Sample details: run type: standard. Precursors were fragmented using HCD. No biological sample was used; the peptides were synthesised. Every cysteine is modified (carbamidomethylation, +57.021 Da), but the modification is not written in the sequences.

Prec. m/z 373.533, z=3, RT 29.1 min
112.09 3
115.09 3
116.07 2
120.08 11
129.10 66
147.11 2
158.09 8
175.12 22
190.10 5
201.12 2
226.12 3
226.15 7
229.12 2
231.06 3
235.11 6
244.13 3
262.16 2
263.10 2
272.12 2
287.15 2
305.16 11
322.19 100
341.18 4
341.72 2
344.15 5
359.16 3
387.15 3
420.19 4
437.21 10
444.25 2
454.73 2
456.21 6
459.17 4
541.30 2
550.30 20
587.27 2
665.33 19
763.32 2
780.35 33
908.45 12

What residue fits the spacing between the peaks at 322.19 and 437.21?
Peak-to-peak difference 115.02; matches aspartate (D), residue mass 115.03.

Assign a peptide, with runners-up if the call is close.
IPKDDLDFR
Assignment confidence: secure, 99%

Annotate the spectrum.
112.09: immonium R-NH3, 120.08: immonium F, 158.09: y1-NH3+, 175.12: y1+, 201.12: int(DL-CO), 226.15: int(PK), 229.12: int(DL), 231.06: int(DD), 235.11: int(DF-CO), 244.13: int(KD), 263.10: int(DF), 305.16: y2-NH3+, 322.19: y2+, 341.18: int(PKD), 344.15: int(DDL), 359.16: int(KDD), 420.19: y3-NH3+, 437.21: y3+, 454.73: y7++, 456.21: int(PKDD), 459.17: int(DDLD), 550.30: y4+, 665.33: y5+, 763.32: y6-NH3+, 780.35: y6+, 908.45: y7+

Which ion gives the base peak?
m/z 322.19 is assigned as y2+, that is, the last 2 residues (FR), charge 1+.

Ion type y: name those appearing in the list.
y1, y2, y3, y4, y5, y6 and y7.